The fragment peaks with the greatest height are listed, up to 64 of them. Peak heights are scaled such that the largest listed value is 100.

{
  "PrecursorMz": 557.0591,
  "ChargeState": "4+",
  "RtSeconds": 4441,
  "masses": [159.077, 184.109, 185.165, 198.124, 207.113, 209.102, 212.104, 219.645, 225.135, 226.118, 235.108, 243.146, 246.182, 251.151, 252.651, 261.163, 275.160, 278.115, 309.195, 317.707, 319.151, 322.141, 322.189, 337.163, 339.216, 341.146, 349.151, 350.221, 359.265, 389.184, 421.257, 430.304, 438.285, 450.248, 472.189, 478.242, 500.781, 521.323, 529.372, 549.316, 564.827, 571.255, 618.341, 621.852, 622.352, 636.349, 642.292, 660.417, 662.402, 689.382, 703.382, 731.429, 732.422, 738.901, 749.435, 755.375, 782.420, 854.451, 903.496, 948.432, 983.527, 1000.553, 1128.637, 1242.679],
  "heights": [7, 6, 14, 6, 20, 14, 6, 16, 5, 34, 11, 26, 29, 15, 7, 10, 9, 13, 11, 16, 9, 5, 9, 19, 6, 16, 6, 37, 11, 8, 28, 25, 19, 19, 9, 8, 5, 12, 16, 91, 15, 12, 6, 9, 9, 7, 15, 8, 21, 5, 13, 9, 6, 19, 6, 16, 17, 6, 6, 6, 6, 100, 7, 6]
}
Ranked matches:
#1 VLHAQISAYNKPNEMVALVK, confident, 99%
Molecular formula: C100H165N27O28S; Mass error: +1.6 ppm; Cleavages seen: 15 of 19; Neutral mass: 2224.207 Da
Explained peaks:
1000.553 → y9
549.316 → b5
350.221 → b3
246.182 → y2
421.257 → b4
243.146 → NK internal
430.304 → y4
662.402 → b6
207.113 → AY-CO internal
738.901 → y13(2+)
450.248 → LHAQ internal
337.163 → HAQ internal
782.420 → y14(2+)
529.372 → y5
341.146 → PNE internal
564.827 → y10(2+)
642.292 → PNEMVA internal
251.151 → LH internal
185.165 → a2
209.102 → HA internal
703.382 → y12(2+)
278.115 → YN internal
521.323 → a5
571.255 → PNEMV internal
359.265 → y3
235.108 → AY internal
622.352 → y11(2+) M+1
275.160 → b5(2+)
731.429 → b7-H2O
621.852 → y11(2+)
322.189 → LHA internal
472.189 → PNEM internal
660.417 → y6
159.077 → SA internal
1128.637 → y10
903.496 → y8
983.527 → b9
184.109 → PN-CO internal
749.435 → b7
212.104 → PN internal
349.151 → AYN internal
1242.679 → y11
322.141 → SAY internal
500.781 → y9(2+)

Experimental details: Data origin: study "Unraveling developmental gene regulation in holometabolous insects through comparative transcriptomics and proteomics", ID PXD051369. Sample: Bombyx mori. Sample conditions: material: whole animal; time: pupa, day 3 post-pupation; stage: pupa. Protein digestion was performed with trypsin. The instrument in this experiment was Orbitrap Exploris 480; ions were fragmented by HCD.